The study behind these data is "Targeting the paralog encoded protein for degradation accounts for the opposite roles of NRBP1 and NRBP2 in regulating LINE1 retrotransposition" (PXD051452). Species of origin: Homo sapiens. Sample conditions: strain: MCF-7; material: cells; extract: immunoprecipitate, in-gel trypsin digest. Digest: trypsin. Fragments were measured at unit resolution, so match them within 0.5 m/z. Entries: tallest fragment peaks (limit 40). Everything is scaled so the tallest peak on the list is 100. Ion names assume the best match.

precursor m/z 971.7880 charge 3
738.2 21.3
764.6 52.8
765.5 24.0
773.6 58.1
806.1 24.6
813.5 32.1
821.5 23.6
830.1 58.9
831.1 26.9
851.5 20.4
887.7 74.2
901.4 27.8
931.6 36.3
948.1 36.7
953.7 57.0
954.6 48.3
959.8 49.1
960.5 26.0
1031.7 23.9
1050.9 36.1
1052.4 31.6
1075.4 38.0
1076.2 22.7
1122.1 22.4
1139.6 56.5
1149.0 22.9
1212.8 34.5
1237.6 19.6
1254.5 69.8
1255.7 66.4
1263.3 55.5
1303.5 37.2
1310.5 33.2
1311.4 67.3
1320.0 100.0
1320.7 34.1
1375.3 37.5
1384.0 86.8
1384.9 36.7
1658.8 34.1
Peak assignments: 851.5 (y(7)), 1052.4 (y(9)), 1139.6 (y(10)), 1254.5 (y(11)), 806.1 (y(15)++), 1050.9 (y(19)++), 813.5 (b(7)), 1303.5 (b(11)), 738.2 (b(13)++), 887.7 (b(16)++), 931.6 (b(17)++), 1031.7 (b(19)++), 1149.0 (b(21)++), 1212.8 (b(22)++), 1320.0 (b(24)++), 1384.0 (b(25)++), 1237.6 (y(11)-NH3), 821.5 (b(15)-H2O++), 1075.4 (b(9) or b(20)++), 1255.7 (y(11) isotope)
Peptide call: RLLEDGEDFN(deam)LGDALDSSNSM(ox)QTIQK
P(correct): 75%
Competing matches: something unlisted [25%]
Neutral mass: 2912.342 Da